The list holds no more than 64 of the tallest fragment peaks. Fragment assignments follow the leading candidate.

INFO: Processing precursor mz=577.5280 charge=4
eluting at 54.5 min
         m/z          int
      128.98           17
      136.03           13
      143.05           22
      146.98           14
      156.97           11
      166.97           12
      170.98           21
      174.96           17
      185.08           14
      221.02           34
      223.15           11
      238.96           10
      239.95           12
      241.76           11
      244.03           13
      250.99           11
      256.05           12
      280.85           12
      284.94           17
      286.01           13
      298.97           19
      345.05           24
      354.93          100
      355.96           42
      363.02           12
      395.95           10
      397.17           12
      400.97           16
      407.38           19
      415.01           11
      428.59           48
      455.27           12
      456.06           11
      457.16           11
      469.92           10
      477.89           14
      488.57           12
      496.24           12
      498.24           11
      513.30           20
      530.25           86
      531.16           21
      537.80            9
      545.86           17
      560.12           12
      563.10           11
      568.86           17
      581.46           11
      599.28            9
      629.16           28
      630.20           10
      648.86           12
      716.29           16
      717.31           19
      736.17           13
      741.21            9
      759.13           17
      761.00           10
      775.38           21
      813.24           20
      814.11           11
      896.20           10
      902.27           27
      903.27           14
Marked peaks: 174.96 = y1 +R; 345.05 = y3 +VA; 530.25 = y5 +GQ; 629.16 = y6 +V; 716.29 = y7 +S; 813.24 = y8 +P; 896.20 = y17(2+); 170.98 = b2 +IG; 759.13 = b8; 428.59 = b9(2+) +P; 156.97 = y1-H2O; 741.21 = b8-H2O; 531.16 = y5 M+1; 630.20 = y6 M+1; 814.11 = y8 M+1
Top hit: IGN(+0.98)TEDGAPHKEDEPSVGQVAR (moderate, 70%); something else (very weak, 30%)
Observed mass: 2306.083 Da

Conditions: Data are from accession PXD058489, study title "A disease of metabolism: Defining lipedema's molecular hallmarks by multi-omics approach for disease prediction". Sample organism: Homo sapiens. Conditions of this sample: run type: fraction series; material: subcutaneous adipose tissue; fraction: gel slice 1. The peptides come from proteins digested with trypsin. For these measurements the instrument was Orbitrap Fusion Lumos. Low-resolution MS/MS; allow 0.5 m/z on fragment masses.